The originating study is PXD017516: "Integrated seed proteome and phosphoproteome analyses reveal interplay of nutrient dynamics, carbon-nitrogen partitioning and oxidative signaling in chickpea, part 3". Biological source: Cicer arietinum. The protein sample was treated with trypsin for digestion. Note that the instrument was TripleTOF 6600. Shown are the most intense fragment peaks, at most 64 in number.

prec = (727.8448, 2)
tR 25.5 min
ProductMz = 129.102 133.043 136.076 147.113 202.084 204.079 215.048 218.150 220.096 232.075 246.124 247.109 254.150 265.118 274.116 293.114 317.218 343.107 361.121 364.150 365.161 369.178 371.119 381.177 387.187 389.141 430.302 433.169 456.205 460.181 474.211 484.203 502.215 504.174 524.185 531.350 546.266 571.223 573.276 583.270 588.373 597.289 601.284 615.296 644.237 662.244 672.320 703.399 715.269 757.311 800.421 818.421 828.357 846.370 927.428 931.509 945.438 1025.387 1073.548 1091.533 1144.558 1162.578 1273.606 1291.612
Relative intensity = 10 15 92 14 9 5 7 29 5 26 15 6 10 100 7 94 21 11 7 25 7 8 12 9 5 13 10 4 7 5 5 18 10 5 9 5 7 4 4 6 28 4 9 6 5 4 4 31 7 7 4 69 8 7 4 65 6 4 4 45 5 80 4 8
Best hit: YEAC[Carbamidomethyl]LDDGTLVAK [0.99]
Modifications: carbamidomethylation on C4 | Calculated monoisotopic mass: 1453.6759 Da | Mass error: -0.6 ppm | Matched intensity: 75% | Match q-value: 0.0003 | Source protein: peptidylprolyl isomerase (LOC101514965, A0A1S2YUQ3) | Location: 183-195 | Protein's organism: Cicer arietinum | Residues whose order the peaks leave open: none
Ions assigned: y1-18 (129.102) | immonium C(cam) (133.043) | immonium Y (136.076) | y1 (147.113) | AC[Carbamidomethyl]-28 internal (204.079) | y2 (218.150) | AC[Carbamidomethyl] internal (232.075) | a2 (265.118) | b2 (293.114) | y3 (317.218) | b3 (364.150) | DGTL internal (387.187) | y4 (430.302) | C[Carbamidomethyl]LDD internal (504.174) | b4 (524.185) | y5 (531.350) | y11-17^2+ (573.276) | y6 (588.373) | y7 (703.399) | y8-18 (800.421) | y8 (818.421) | y9 (931.509) | b9 (1025.387) | y10 (1091.533) | y11-18 (1144.558) | y11 (1162.578) | y12-18 (1273.606) | y12 (1291.612)